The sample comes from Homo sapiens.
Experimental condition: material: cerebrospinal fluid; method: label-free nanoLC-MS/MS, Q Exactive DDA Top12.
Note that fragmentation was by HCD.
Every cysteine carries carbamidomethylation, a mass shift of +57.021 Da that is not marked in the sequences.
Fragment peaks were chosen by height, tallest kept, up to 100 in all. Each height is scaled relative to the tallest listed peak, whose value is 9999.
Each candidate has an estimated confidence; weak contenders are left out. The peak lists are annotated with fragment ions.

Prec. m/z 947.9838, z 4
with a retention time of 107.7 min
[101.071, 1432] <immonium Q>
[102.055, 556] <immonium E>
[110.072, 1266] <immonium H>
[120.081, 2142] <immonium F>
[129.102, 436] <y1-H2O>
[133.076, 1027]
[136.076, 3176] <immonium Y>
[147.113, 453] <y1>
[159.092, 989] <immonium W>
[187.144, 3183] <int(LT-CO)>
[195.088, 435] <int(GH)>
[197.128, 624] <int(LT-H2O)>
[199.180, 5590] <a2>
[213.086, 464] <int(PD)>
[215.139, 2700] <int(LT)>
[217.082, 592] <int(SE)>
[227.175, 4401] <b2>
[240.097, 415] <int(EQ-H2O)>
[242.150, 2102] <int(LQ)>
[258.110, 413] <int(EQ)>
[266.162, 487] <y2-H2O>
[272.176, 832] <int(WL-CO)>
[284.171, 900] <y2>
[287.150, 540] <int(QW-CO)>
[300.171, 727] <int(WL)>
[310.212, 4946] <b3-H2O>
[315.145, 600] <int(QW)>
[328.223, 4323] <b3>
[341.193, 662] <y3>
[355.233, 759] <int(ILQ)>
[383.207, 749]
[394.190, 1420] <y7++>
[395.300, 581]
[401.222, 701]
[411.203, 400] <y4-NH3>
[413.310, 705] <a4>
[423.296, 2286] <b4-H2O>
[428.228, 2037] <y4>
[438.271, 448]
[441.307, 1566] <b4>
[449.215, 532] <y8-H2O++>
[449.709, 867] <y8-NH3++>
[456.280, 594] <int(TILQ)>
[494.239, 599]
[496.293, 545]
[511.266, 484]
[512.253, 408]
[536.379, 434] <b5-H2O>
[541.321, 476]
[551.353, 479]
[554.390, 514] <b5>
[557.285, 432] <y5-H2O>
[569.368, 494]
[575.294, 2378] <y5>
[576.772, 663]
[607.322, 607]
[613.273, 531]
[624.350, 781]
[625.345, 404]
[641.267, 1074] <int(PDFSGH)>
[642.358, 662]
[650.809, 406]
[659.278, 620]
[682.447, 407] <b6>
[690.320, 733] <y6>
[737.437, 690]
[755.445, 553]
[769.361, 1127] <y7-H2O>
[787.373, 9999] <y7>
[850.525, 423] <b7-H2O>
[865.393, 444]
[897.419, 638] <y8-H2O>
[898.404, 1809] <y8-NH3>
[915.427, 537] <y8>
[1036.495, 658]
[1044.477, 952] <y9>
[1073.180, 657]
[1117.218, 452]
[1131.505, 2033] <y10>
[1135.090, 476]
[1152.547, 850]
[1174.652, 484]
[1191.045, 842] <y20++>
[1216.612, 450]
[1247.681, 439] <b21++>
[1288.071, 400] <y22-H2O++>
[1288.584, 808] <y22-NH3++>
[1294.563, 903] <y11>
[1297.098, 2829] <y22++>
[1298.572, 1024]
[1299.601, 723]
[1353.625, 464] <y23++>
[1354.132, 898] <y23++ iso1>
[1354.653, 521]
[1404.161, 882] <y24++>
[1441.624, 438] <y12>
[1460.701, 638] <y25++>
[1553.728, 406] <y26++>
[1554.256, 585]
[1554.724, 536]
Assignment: ILTILQWLTLPDHERPSVYAFYSEQPDFSGHK selected as M+1
Probability correct: 90%
Could also be: nothing close
Modifications: none; Calculated monoisotopic mass: 3786.9046 Da; Organism: Homo sapiens; Precursor neutral mass: 3787.906 Da (M+1 peak); Order taken from the database: P11-D12, H13-A20